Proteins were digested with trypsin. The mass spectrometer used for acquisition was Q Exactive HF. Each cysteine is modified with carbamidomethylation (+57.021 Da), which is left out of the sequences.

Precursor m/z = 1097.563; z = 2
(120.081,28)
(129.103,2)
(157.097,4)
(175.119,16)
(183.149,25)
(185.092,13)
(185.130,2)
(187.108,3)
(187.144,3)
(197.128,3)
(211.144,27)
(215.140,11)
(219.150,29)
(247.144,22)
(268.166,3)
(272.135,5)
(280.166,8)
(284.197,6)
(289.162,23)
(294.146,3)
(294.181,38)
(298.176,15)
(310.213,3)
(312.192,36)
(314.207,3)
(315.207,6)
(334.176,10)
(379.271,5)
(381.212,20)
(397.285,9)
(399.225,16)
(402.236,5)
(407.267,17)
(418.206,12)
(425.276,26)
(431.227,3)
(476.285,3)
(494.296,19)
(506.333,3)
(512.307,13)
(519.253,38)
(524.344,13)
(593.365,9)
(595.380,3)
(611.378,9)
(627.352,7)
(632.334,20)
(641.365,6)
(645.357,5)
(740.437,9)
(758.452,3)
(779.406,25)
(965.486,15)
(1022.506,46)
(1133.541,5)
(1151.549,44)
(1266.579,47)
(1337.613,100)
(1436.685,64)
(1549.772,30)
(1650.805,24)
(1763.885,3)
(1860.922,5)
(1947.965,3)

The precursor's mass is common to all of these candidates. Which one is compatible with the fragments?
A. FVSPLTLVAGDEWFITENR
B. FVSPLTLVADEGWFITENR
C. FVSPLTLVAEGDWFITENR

FVSPLTLVADEGWFITENR, option B. How many b and y ions match? 20 for A, 22 for B and 20 for C.

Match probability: 99%
Peak assignments:
175.12  y1
289.16  y2
418.21  y3
519.25  y4
632.33  y5
779.41  y6
965.49  y7
1022.51  y8
1151.55  y9
1266.58  y10
1337.61  y11
1436.69  y12
1549.77  y13
1650.81  y14
1763.89  y15
1860.92  y16
1947.97  y17
247.14  b2
334.18  b3
431.23  b4
645.36  b6
758.45  b7
272.14  y2-NH3
1133.54  y9-H2O
627.35  b6-H2O
740.44  b7-H2O
219.15  a2
157.10  internal SP-CO
183.15  internal PL-CO
185.09  internal SP
187.11  internal VS
187.14  internal LT-CO
197.13  internal LT-H2O
211.14  internal PL
215.14  internal LT
280.17  internal SPL-H2O
284.20  internal LVA
294.18  internal PLT-H2O
298.18  internal SPL
312.19  internal PLT
314.21  internal TLV
399.23  internal SPLT
425.28  internal PLTL
524.34  internal PLTLV
595.38  internal PLTLVA
120.08  immonium F